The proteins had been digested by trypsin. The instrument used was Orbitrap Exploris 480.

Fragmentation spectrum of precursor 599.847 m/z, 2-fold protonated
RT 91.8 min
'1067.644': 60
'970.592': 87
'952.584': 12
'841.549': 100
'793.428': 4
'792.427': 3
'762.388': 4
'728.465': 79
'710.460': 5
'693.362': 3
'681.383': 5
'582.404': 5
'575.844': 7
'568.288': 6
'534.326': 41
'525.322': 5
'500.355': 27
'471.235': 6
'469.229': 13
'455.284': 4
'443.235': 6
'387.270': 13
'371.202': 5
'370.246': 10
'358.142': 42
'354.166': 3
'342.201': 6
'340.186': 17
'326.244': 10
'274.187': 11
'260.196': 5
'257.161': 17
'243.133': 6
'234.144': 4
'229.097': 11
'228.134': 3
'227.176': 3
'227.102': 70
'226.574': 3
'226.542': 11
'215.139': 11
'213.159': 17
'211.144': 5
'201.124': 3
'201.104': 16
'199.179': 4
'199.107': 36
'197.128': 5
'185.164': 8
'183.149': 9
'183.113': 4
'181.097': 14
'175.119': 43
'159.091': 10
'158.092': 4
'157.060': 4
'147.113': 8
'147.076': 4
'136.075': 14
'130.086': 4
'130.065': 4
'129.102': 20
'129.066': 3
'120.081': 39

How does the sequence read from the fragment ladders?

The precursor appears at m/z 599.847 with charge 2+; its neutral mass is 1197.679 Da.

With water plus a proton (19.018) as the starting point, the y ladder from the C-terminus reads:
y1 175.119: +156.101 = R
y2 274.187: +99.068 = V
y3 387.270: +113.083 = L/I
y4 500.355: +113.085 = L/I
y6 728.465: +228.110 = a gap consistent with D + L/I, or E + V, or M + P
y7 841.549: +113.084 = L/I
y8 970.592: +129.043 = E
y9 1067.644: +97.052 = P
Difference between MH+ and the last y ion: 131.04 = M

The b ions, taken from the N-terminus, build up from a proton (1.007):
b2 229.097: +228.090 = a gap consistent with M + P, or N + N
b3 358.142: +129.045 = E

Combined: MPEL<gap 228.110>LLVR. These steps give only the mass of each gap. L stands for leucine or isoleucine, which have the same mass.

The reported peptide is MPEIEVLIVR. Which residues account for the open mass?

EV accounts for the 228.110 gap (calc. 228.111).
Calculated mass 1197.679 Da; observed 1197.679 Da.

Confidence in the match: firm, 99%
Fragment assignments:
y1: 175.119
y2: 274.187
y3: 387.270
y4: 500.355
y6: 728.465
y7: 841.549
y8: 970.592
y9: 1067.644
y9++: 534.326
b2: 229.097
b3: 358.142
y1-NH3: 158.092
y2-NH3: 257.161
y3-NH3: 370.246
y6-H2O: 710.460
y8-H2O: 952.584
y9-H2O++: 525.322
a2: 201.104
int(VL-CO): 185.164
int(PE-CO): 199.107
int(LI-CO): 199.179
int(VL): 213.159
int(EI-CO): 215.139
int(PE): 227.102
int(LI): 227.176
int(EI): 243.133
int(VLI): 326.244
int(PEI): 340.186
int(IEV): 342.201
int(IEVL): 455.284
int(PEIE): 469.229
int(PEIEVL): 681.383